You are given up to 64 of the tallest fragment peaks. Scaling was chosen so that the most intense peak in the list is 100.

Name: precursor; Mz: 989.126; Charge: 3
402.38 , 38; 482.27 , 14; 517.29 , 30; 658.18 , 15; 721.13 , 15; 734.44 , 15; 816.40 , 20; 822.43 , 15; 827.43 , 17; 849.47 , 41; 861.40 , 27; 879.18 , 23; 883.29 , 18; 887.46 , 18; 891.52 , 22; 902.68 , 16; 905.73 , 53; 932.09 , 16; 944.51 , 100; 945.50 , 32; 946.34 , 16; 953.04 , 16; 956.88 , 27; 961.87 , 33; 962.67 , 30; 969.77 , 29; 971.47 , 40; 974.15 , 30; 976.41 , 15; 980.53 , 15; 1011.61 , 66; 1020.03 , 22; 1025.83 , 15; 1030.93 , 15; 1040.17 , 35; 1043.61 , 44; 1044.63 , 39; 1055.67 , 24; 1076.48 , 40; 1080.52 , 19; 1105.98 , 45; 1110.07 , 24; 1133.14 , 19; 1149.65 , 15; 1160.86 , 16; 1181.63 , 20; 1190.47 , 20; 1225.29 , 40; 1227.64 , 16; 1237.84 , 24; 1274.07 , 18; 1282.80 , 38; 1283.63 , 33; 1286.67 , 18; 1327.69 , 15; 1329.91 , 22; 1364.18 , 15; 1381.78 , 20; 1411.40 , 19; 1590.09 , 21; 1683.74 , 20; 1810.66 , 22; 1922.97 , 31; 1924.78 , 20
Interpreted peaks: 402.38: y4, 517.29: y5 +D, 816.40: y8 +NNA, 887.46: y9 +A, 944.51: y10 +G, 1043.61: y11 +V, 1149.65: y24 2+, 1329.91: y28 2+, 1411.40: y29 2+ +Y, 1181.63: b13, 905.73: b19 2+, 1922.97: b20 +I, 961.87: b20 2+, 1011.61: b21 2+ +V, 1040.17: b22 2+ +G, 1225.29: b26 2+, 1282.80: b27 2+ +D, 1381.78: b29 2+ +PT, 969.77: y20-H2O 2+, 1227.64: y26-H2O 2+, 953.04: b20-H2O 2+, 945.50: y10 isotope
Assignment: SGYSVSSAGDVNGDGLDDLIVGANNADPTGK (prob. 0.90)
Bonds covered: 12 of 30 | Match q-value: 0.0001 | Neutral mass: 2964.356 Da | Stretches of unproven order: S1-G2, S4-S7, A8-G13, D14-L19, N24-A26, P28-T29, G30-K31

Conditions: Species listed for the study: Bathymodiolus thermophilus and Bathymodiolus azoricus. Conditions of this sample: material: gill tissue. The protease used was trypsin. Fragments were measured at unit resolution, so match them within 0.5 m/z.